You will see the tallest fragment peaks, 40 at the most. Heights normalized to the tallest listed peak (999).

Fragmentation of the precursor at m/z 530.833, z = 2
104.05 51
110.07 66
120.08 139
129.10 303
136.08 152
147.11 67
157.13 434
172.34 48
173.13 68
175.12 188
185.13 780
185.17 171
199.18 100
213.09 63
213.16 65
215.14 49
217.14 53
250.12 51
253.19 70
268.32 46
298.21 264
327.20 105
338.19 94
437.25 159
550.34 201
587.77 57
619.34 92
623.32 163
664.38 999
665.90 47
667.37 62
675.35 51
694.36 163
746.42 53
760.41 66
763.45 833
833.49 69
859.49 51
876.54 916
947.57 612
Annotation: 175.12 = y(1) +R, 338.19 = y(2) +Y, 437.25 = y(3) +V, 550.34 = y(4) +L, 664.38 = y(5) +N, 763.45 = y(6) +V, 876.54 = y(7) +L, 947.57 = y(8) +A, 185.13 = b(2) +IA, 298.21 = b(3) +L, 157.13 = a(2), 185.17 = internal LV-CO, 213.16 = internal LV, 327.20 = internal LVN, 136.08 = imm(Y)
Sequence: IALVNLVYR, almost certain, 99%
Chemical formula: C50H85N13O12
Calculated monoisotopic mass: 1059.6441 Da
Share of listed intensity explained: 74%
Cleavages seen: 8 of 8
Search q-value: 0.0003
Order not shown by the fragments: none

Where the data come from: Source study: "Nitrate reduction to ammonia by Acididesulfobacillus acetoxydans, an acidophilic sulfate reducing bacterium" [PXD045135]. The sample originates from Acididesulfobacillus acetoxydans. The proteins had been digested by trypsin. Mass spectrometer: Orbitrap Exploris 480. Fragmentation method: HCD.